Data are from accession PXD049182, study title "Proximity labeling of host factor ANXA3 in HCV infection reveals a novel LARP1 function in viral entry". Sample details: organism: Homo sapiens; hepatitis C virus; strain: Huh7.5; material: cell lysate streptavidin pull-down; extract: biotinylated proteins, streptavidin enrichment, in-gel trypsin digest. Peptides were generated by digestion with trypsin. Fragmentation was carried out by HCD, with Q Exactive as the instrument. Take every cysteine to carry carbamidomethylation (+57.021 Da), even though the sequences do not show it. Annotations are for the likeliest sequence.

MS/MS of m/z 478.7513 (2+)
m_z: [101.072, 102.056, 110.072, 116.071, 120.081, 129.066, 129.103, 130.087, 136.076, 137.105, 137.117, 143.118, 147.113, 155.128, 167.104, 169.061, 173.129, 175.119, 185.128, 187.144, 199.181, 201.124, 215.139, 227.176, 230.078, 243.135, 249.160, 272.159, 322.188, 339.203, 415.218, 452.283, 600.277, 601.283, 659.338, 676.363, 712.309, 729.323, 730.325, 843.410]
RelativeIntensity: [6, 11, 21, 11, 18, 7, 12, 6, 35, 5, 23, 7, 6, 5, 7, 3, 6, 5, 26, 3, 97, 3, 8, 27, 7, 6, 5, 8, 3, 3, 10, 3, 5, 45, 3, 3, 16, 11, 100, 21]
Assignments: y1 185.13, y3 415.22, y5 601.28, y6 730.33, y7 843.41, b2 227.18, y6-H2O 712.31, a2 199.18, int. LE-CO 215.14, int. LE 243.14, imm(E) 102.06
Top candidate: LLEGEETR(+10.01)
Chance of being right: 0.99
Molecular formula: C33[13C]6H67N7[15N]4O16
Precursor error: +3.2 ppm
Share of listed intensity explained: 61%
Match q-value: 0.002